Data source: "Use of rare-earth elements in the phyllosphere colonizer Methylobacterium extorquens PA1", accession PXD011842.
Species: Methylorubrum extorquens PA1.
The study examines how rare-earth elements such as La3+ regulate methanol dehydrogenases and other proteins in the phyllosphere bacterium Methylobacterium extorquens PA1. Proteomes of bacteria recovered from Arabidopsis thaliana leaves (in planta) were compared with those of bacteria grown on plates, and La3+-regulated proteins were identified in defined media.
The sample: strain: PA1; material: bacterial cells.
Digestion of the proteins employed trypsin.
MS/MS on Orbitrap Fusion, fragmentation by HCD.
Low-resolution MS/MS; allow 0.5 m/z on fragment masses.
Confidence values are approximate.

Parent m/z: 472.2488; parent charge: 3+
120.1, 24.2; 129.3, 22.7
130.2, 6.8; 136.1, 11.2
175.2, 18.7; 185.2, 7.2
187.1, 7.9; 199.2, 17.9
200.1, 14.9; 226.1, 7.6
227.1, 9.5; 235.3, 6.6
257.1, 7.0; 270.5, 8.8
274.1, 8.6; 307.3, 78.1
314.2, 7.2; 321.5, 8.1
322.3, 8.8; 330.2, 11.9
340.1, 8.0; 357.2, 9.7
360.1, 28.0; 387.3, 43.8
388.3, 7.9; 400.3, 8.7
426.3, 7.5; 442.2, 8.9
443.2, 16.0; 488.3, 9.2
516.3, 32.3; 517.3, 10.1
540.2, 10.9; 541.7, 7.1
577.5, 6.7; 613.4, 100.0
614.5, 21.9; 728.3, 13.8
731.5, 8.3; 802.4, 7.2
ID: AKNEPFDPELVR
Assignment confidence: secure, 99%
Mods: none
Chemical formula: C63H99N17O20
Calculated mass: 1413.7252 Da
Precursor error: -0.5 ppm
Protein match: Biotin carboxyl carrier protein of acetyl-CoA carboxylase (accB, A0AAX3WHY1)
Position in protein: 2-13
Organism: Methylorubrum extorquens
Annotation:
120.1  F immonium
175.2  y(1)
257.1  y(2)-NH3
274.1  y(2)
307.3  y(5) 2+
314.2  b(3)
387.3  y(3)
388.3  y(3) iso1
443.2  b(4)
516.3  y(4)
517.3  y(4) iso1
540.2  b(5)
613.4  y(5)
614.5  y(5) iso1
728.3  y(6)
802.4  b(7)